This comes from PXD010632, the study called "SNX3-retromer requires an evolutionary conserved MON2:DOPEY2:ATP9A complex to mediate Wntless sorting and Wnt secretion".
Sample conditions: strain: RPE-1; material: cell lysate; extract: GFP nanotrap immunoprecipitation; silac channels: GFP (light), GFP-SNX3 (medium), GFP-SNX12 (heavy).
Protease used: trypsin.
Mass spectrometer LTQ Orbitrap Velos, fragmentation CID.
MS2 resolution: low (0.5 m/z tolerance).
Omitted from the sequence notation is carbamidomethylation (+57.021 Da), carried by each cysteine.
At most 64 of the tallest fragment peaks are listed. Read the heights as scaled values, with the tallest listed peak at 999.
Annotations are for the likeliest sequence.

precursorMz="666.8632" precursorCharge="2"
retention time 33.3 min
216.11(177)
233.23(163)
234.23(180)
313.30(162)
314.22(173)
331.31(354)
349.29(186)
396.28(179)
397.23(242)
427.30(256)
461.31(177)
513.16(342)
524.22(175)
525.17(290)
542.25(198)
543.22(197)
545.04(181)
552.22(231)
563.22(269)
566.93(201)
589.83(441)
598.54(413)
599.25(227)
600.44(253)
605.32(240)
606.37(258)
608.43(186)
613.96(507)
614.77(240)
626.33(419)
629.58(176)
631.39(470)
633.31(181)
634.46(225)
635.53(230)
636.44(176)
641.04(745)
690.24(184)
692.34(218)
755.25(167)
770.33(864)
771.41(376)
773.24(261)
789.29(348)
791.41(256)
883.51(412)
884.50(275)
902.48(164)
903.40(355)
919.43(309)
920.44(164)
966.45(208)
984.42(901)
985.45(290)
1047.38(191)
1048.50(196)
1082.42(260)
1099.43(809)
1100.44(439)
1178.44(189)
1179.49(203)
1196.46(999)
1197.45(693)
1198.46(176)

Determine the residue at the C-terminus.
Lysine, K.

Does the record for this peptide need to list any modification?
Yes, this peptide carries a heavy SILAC label on K1 and a heavy SILAC label on K11.

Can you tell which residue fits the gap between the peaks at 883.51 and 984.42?
Here the gap is 100.91, a match for threonine (T) with its residue mass of 101.05.

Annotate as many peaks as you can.
1196.46 [y10] | 984.42 [y8] | 770.33 [y6] | 1099.43 [y9] | 1197.45 [y10 isotope] | 589.83 [b10++ or y10-H2O++] | 1100.44 [y9 isotope] | 883.51 [y7] | 771.41 [y6 isotope] | 919.43 [b8] | 525.17 [y4-NH3] | 985.45 [y8 isotope] | 884.50 [y7 isotope] | 563.22 [b5] | 773.24 [b7-H2O] | 1082.42 [y9-NH3] | 791.41 [b7] | 692.34 [b6] | 966.45 [y8-H2O] | 1179.49 [y10-NH3] | 542.25 [y4] | 1047.38 [b9] | 1178.44 [b10] | 216.11 [b2-H2O] | 524.22 [y4-H2O or b9++] | 920.44 [b8 isotope] | 902.48 [b8-NH3]

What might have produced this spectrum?
K(+8)PDTIEVQQMK(+8)
Estimated confidence: 0.99

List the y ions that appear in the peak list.
y4, y6, y7, y8, y9 and y10.

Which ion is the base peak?
It is y10 at m/z 1196.46: the last 10 residues (PDTIEVQQMK), charge 1+.

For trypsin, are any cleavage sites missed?
No site was missed.

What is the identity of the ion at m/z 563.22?
The ion b5 accounts for m/z 563.22: the first 5 residues (KPDTI), charge 1+.